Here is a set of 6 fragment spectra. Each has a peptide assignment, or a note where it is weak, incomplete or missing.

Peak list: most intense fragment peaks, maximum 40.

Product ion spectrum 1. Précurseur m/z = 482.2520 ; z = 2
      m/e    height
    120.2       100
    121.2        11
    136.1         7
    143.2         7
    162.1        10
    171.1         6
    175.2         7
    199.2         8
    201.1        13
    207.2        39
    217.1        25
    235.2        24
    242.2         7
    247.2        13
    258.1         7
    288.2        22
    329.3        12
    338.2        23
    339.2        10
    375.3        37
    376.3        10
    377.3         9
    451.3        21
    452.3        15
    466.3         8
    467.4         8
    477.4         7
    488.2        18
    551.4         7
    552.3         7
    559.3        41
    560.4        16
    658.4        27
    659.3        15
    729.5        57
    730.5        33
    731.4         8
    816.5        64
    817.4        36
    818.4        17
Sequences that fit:
* FSAVALC[+125.0477]K - 0.90
Interpreted peaks: {"a2": 207.2, "b2-H2O": 217.1, "b2": 235.2, "b3-H2O": 288.2, "y2": 375.3, "y2+i": 376.3, "y3": 488.2, "y4": 559.3, "y4+i": 560.4, "y5": 658.4, "y5+i": 659.3, "y6": 729.5, "y6+i": 730.5, "y7": 816.5}

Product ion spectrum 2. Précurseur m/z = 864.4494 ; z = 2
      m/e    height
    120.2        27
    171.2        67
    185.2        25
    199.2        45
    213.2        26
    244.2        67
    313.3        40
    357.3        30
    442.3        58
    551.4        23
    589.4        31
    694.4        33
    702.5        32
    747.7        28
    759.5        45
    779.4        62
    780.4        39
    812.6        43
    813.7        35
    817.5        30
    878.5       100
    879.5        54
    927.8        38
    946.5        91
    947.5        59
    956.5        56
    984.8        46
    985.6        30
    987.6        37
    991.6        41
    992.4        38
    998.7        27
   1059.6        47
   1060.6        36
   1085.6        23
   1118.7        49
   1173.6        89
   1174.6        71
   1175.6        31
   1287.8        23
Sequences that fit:
* VVNEINIEDLC[+125.0477]LTK - 0.90
Interpreted peaks: {"a2": 171.2, "b2": 199.2, "b3": 313.3, "b4": 442.3, "y4": 589.4, "y5": 702.5, "y6": 817.5, "y7": 946.5, "y7+i": 947.5, "a9": 998.7, "y8": 1059.6, "y8+i": 1060.6, "y9": 1173.6, "y9+i": 1174.6}

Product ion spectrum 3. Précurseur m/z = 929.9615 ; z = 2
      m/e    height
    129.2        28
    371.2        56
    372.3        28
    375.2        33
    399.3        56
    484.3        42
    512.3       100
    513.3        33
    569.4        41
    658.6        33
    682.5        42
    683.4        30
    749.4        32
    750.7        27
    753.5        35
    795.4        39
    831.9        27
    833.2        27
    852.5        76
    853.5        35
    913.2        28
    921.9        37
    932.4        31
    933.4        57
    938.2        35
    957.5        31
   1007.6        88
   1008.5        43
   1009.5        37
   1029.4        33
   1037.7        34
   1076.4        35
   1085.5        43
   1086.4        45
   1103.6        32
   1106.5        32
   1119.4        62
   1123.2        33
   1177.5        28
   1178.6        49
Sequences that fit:
* GFGHIGIAVPDVYSAC[+125.0477]K - 0.90
Interpreted peaks: {"y1-H2O": 129.2, "y2": 375.2, "b4": 399.3, "b5": 512.3, "b5+i": 513.3, "b6": 569.4, "b7": 682.5, "b8": 753.5, "y6": 795.4, "b9": 852.5, "b9+i": 853.5, "y8": 1007.6, "y8+i": 1008.5, "y9": 1106.5, "y10": 1177.5}

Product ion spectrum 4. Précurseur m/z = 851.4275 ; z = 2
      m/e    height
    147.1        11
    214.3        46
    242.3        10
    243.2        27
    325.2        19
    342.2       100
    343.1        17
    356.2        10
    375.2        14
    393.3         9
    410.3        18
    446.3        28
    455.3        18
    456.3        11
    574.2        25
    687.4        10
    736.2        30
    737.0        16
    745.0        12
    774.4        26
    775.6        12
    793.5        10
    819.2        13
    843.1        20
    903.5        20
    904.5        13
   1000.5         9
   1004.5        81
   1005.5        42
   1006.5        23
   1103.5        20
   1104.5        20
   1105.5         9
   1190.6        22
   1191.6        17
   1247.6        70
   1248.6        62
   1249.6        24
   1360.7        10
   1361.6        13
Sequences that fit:
* VNQIGSVTESLQAC[+125.0477]K - 0.55
* VNQIGSVTESIQAC[+125.0477]K - 0.30
Interpreted peaks for the leading candidate: {"y1": 147.1, "b2": 214.3, "b3-NH3": 325.2, "b3": 342.2, "y2": 375.2, "y3": 446.3, "b4": 455.3, "y4": 574.2, "y5": 687.4, "y13^2": 745.0, "y6": 774.4, "y7": 903.5, "y7+i": 904.5, "y8": 1004.5, "y8+i": 1005.5, "y9": 1103.5, "y10": 1190.6, "y10+i": 1191.6, "y11": 1247.6, "y11+i": 1248.6, "y12": 1360.7}

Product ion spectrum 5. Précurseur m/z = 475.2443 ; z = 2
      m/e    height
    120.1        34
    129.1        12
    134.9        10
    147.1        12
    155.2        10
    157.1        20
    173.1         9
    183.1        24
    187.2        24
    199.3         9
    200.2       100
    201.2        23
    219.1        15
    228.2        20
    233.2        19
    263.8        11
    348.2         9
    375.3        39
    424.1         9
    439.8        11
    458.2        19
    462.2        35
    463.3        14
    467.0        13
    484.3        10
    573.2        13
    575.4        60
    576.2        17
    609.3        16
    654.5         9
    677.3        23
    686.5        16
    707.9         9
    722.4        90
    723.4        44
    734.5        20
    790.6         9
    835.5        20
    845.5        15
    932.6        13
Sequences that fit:
* NLFISC[+125.0477]K - 0.90
Interpreted peaks: {"Imm-F": 120.1, "y1-H2O": 129.1, "y1": 147.1, "a2": 200.2, "b2": 228.2, "y2 or b3": 375.3, "y3": 462.2, "y3+i": 463.3, "y4": 575.4, "y4+i": 576.2, "y5": 722.4, "y5+i": 723.4, "y6": 835.5}

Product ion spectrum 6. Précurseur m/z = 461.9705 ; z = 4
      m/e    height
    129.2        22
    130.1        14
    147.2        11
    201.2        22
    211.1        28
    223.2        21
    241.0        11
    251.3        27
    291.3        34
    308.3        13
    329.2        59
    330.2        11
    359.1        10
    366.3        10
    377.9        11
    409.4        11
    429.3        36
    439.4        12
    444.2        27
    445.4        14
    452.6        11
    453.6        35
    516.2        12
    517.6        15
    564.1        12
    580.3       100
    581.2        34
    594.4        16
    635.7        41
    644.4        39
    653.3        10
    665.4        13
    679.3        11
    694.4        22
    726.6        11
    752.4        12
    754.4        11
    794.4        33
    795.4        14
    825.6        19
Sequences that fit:
* IHEGC[+125.0477]EEPATHNALAK - 0.90
Interpreted peaks: {"y1-H2O": 129.2, "y1": 147.2, "y2-NH3": 201.2, "a2": 223.2, "b2": 251.3, "y7^2": 377.9, "b11^3": 444.2, "y5": 516.2, "y10-H2O^2": 517.6, "y6": 653.3, "b5 or b11^2": 665.4, "y7": 754.4, "b6": 794.4, "b6+i": 795.4, "y8": 825.6}

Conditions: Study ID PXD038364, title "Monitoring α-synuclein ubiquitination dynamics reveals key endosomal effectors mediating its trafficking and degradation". The sample was taken from Homo sapiens. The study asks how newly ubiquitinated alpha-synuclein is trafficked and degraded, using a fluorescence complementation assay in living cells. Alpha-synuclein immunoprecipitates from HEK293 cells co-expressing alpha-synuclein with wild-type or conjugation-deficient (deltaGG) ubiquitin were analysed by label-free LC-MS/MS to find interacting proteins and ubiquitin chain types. Digestion was done with trypsin. Fragments were measured at unit resolution, so match them within 0.5 m/z.